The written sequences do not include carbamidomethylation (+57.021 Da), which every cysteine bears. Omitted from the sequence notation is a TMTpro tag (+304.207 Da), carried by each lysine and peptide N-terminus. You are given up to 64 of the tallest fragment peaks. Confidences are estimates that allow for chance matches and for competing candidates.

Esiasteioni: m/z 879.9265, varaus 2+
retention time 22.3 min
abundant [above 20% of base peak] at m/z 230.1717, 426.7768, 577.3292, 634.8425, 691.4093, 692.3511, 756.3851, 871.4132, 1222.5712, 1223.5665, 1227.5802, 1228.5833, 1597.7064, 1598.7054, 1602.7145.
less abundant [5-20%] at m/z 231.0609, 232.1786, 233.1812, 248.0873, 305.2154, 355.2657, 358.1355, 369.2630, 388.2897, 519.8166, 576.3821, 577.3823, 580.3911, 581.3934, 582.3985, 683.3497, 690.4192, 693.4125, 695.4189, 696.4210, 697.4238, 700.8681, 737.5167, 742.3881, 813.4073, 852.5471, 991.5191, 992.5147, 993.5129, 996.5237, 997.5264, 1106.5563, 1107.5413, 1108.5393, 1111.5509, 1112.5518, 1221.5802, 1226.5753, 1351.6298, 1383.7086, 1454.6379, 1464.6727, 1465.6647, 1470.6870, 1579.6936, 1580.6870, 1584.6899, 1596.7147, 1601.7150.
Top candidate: KDWDDDQND (secure)
Formula: C62[13C]14H113N15[15N]4O28
Precursor mass error: +1.8 ppm
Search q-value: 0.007
From protein: T-complex protein 1 subunit theta (CCT8, P50990)
Location: 540-548
Species: Homo sapiens
Order not shown by the fragments: W3-D4
Peak labels:
y2 +ND: 248.0873
b1 +K: 737.5167
b2 +D: 852.5471
b4(2+) +WD: 577.3292
b5(2+) +D: 634.8425
b6 +D: 1383.7086
b6(2+): 692.3511
b7(2+) +Q: 756.3851
b8(2+) +N: 813.4073
y2-NH3: 231.0609
y3-H2O: 358.1355
b6-H2O(2+): 683.3497
precursor-NH3(2+): 871.4132
cleaved tag: 305.2154

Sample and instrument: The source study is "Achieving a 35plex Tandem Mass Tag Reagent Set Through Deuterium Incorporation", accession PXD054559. The sample was sourced from Homo sapiens. Experimental condition: material: cells. Enzyme: trypsin. Tandem mass spectra were obtained by HCD.